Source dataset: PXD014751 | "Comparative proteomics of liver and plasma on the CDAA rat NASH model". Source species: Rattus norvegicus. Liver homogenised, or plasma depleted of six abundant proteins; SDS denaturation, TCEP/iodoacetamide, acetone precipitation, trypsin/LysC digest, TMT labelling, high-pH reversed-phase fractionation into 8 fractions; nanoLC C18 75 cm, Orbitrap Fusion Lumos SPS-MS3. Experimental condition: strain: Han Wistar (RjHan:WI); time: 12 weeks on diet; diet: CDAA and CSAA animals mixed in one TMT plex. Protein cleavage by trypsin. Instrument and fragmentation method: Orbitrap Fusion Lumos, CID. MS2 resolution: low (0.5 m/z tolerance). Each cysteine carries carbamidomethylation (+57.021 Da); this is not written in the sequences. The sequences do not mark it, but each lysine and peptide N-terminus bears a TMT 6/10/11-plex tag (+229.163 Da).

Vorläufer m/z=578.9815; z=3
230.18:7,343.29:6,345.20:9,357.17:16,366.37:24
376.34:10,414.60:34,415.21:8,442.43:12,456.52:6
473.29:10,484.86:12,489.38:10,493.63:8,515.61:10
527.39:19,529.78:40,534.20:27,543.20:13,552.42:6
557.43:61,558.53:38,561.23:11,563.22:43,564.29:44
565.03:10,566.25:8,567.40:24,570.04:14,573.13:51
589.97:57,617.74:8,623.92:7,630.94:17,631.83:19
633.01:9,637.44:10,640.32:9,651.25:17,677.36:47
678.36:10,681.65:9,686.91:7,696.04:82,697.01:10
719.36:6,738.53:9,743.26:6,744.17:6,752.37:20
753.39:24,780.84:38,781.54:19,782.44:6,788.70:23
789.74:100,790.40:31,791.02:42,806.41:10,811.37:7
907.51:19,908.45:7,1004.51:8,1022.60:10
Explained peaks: 345.20 is y3; 473.29 is y4; 677.36 is y6; 806.41 is y7; 907.51 is y8; 1022.60 is y9; 589.97 is y10²⁺; 343.29 is b1; 442.43 is b2; 557.43 is b3; 357.17 is b4²⁺; 529.78 is b7²⁺; 631.83 is b9²⁺; 696.04 is b10²⁺; 752.37 is b11²⁺; 780.84 is b12²⁺; 1004.51 is y9-H2O; 811.37 is b5-NH3; 686.91 is b10-H2O²⁺; 414.60 is b5²⁺ or a2; 573.13 is parent-H2O³⁺; 678.36 is y6 iso1; 908.45 is y8 iso1
Interpretation: LVDRDTEGFQIGR (near certain, 99%)
Modified residues: only the fixed ones
Error: -2.1 ppm
Intensity explained: 45%
Bonds covered: 11 of 12
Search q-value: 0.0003